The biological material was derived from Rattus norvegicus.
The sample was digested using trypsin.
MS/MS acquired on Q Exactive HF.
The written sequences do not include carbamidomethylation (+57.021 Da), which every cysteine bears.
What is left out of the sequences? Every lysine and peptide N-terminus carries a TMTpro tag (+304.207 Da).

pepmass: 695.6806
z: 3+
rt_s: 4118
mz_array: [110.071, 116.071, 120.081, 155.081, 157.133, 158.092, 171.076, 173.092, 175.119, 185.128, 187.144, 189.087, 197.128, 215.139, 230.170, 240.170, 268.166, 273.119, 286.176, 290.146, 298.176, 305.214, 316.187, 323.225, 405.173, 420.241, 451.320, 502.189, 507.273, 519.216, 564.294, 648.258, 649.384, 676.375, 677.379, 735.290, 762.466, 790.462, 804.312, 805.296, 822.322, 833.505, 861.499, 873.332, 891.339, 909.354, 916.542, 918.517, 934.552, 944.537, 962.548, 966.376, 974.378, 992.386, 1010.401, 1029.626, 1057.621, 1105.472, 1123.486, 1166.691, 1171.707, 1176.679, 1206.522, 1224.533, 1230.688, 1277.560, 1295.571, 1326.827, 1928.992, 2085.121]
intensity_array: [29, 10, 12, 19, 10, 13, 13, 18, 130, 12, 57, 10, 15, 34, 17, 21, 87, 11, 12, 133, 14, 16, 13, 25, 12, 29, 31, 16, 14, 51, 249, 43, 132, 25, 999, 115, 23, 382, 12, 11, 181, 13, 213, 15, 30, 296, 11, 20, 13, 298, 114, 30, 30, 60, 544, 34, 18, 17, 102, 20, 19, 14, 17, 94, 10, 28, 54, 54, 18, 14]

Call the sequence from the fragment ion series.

The uncharged mass of the precursor at m/z 695.6806 (3+) is 2084.020 Da.

Take water plus a proton (19.018) as the start and read the y series from the C-terminus:
y1 175.119: +156.101 = R
y2 290.146: +115.027 = D
y3 405.173: +115.027 = D
y4 519.216: +114.043 = N
y5 648.258: +129.042 = E
y6 735.290: +87.032 = S
y7 822.322: +87.032 = S
y8 909.354: +87.032 = S
y9 1010.401: +101.047 = T
y10 1123.486: +113.085 = L/I
y11 1224.533: +101.047 = T
y12 1295.571: +71.038 = A
From the last y ion to the whole peptide (MH+): 789.46 = a gap, not read here

Stepping through the b ions from the N-terminus, beginning from a proton (1.007):
b1 420.241: +419.234 = D with the terminal +304.21
b2 507.273: +87.032 = S
b3 564.294: +57.021 = G
b4 677.379: +113.085 = L/I
b5 790.462: +113.083 = L/I
b6 861.499: +71.037 = A
b7 962.548: +101.049 = T
b9 1176.679: +214.131 = a gap that fits L/I + T (order open)

The matching sequence is DSGIIATITSSSENDDR, which has a calculated mass of 2084.019 Da. These steps cannot tell L from I.

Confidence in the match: near certain
Annotation: 155.08 [AT-H2O internal], 157.13 [IA-CO internal], 158.09 [y1-NH3], 171.08 [TS-H2O internal], 173.09 [AT internal], 175.12 [y1], 185.13 [IA internal], 187.14 [TI-CO internal], 189.09 [TS internal], 197.13 [TI-H2O internal], 215.14 [TI internal], 268.17 [IAT-H2O internal], 273.12 [y2-NH3], 286.18 [IAT internal], 290.15 [y2], 298.18 [TIT-H2O internal], 305.21 [tag ion], 316.19 [TIT internal], 405.17 [y3], 420.24 [b1], 502.19 [y4-NH3], 507.27 [b2], 519.22 [y4], 564.29 [b3], 648.26 [y5], 649.38 [a4], 677.38 [b4], 735.29 [y6], 762.47 [a5], 790.46 [b5], 804.31 [y7-H2O], 805.30 [y7-NH3], 822.32 [y7], 833.51 [a6], 861.50 [b6], 891.34 [y8-H2O], 909.35 [y8], 934.55 [a7], 944.54 [b7-H2O], 962.55 [b7], 992.39 [y9-H2O], 1010.40 [y9], 1057.62 [b8-H2O], 1105.47 [y10-H2O], 1123.49 [y10], 1176.68 [b9], 1206.52 [y11-H2O], 1224.53 [y11], 1277.56 [y12-H2O], 1295.57 [y12]